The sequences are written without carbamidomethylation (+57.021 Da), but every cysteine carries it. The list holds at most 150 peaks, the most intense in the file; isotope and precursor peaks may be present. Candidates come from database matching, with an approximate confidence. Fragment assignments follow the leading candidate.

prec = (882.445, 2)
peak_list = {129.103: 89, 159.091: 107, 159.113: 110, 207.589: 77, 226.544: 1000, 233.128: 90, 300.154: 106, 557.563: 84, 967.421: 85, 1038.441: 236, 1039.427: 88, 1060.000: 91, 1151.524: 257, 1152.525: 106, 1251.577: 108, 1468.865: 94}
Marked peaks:
mz,ion
967.421,y8+
1038.441,y9+
1151.524,y10+
300.154,b3+
1152.525,y10+ iso1
Peptide candidates:
* IGELTVIANDTAFEDR: 90%
Mods: none
Elemental formula: C76H122N20O28
Monoisotopic mass: 1762.8737 Da
Share of listed intensity explained: 29%
Bond coverage: 4 of 15
From protein: Acetate CoA/acetoacetate CoA-transferase alpha subunit (SAMN02745226_01373, A0A1M7SZ67)
Order taken from the database: I1-E3, L4-V6, N9-R16

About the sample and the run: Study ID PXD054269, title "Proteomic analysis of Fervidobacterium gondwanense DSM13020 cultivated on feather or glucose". Origin (species): Fervidobacterium gondwanense DSM 13020. Proteins extracted by bead-beating, short SDS-PAGE migration, single band excised, cysteine alkylation, trypsin digestion; peptides analysed on Orbitrap Exploris 480 in data-dependent mode; spectral counting quantification. The sample: strain: DSM 13020; genome: CP126501. Protease for the digest: trypsin. Acquired on Orbitrap Exploris 480.